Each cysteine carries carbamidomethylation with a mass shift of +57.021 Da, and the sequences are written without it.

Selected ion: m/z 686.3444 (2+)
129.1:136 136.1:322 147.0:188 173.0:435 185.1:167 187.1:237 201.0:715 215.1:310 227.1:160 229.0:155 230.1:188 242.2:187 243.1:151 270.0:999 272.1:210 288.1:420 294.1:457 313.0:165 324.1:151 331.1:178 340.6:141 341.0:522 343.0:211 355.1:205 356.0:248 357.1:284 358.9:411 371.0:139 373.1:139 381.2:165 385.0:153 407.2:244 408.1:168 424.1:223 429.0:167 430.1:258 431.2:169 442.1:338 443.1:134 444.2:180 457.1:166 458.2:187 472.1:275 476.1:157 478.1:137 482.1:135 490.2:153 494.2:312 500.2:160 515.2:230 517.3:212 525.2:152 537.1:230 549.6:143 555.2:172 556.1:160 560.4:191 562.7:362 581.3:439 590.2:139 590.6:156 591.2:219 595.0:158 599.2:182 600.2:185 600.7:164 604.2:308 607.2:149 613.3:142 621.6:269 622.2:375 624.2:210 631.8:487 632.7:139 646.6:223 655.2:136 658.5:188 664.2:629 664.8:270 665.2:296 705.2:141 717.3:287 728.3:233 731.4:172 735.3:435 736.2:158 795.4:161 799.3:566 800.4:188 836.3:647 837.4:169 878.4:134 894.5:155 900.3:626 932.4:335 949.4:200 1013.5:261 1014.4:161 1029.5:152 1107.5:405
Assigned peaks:
y1: 147.0
y2: 294.1
y3: 407.2
y4: 494.2
y5: 581.3
y6: 728.3
y7: 799.3
y8: 900.3
y9: 1013.5
b2: 201.0
b3: 288.1
b5: 472.1
b9: 878.4
y1-H2O: 129.1
b3-H2O: 270.0
b6-H2O: 555.2
a2: 173.0
a4: 331.1
a5: 444.2
y7+i: 800.4
y9+i: 1014.4
Candidate: AESALTAFSSIM[+15.9949]K
Conf.: 99%
Chemical formula: C59H98N14O21S
Calculated mass: 1370.6752 Da
Precursor error: -0.7 ppm
Share of listed intensity explained: 29%
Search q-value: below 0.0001
From protein: Spermatogenesis-associated protein 20-like TRX domain-containing protein (Tery_0863, Q117Q5)
Position in protein: 597-609
Organism: Trichodesmium erythraeum

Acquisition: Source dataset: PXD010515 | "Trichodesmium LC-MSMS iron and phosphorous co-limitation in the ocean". The sample was obtained from Trichodesmium erythraeum IMS101. Experimental condition: strain: IMS101. The sample was digested using trypsin. Instrument for these spectra: Orbitrap Fusion. MS2 resolution: low (0.5 m/z tolerance).